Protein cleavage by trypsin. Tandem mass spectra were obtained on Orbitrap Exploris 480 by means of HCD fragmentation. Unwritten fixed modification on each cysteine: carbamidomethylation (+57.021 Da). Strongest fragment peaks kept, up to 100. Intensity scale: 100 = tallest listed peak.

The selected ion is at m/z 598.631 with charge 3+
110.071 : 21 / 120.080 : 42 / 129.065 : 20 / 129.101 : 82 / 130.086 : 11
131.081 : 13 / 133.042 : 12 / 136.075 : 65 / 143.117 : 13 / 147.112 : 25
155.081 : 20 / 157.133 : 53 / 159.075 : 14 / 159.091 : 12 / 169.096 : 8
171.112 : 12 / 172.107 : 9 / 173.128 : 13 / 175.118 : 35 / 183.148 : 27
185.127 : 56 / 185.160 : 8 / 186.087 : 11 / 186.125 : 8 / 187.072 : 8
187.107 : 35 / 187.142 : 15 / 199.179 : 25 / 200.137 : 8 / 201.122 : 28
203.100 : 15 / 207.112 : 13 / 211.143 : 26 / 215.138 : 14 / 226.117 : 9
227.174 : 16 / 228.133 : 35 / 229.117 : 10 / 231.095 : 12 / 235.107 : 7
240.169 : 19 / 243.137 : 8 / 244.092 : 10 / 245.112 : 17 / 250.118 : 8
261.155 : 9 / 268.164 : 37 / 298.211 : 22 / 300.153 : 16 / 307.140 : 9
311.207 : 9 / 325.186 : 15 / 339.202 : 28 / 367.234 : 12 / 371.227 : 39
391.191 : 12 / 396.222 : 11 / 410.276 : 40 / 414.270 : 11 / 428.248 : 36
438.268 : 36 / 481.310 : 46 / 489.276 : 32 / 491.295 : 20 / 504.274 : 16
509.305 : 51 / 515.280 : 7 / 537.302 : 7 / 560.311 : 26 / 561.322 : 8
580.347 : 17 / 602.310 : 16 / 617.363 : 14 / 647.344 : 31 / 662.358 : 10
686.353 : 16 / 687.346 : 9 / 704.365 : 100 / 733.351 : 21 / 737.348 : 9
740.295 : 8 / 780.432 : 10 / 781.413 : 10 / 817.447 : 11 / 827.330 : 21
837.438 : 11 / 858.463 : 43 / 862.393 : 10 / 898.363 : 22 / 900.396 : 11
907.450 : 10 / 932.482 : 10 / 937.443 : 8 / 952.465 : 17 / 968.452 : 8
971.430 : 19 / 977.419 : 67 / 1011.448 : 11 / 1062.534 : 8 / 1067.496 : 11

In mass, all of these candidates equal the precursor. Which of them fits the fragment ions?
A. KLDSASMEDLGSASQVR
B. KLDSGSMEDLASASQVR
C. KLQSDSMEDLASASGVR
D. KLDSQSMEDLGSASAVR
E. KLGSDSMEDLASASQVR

Choice A, KLDSASMEDLGSASQVR. Matched b and y ion counts: 12 for A, 4 for B, 3 for C, 2 for D and 4 for E.

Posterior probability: 0.99
Ion assignments: 175.118 y1, 339.202 b3-H2O, 489.276 y4, 515.280 b5, 560.311 y5, 602.310 b6, 647.344 y6, 686.353 y7-H2O, 704.365 y7, 733.351 b7, 817.447 y8, 862.393 b8, 932.482 y9, 977.419 b9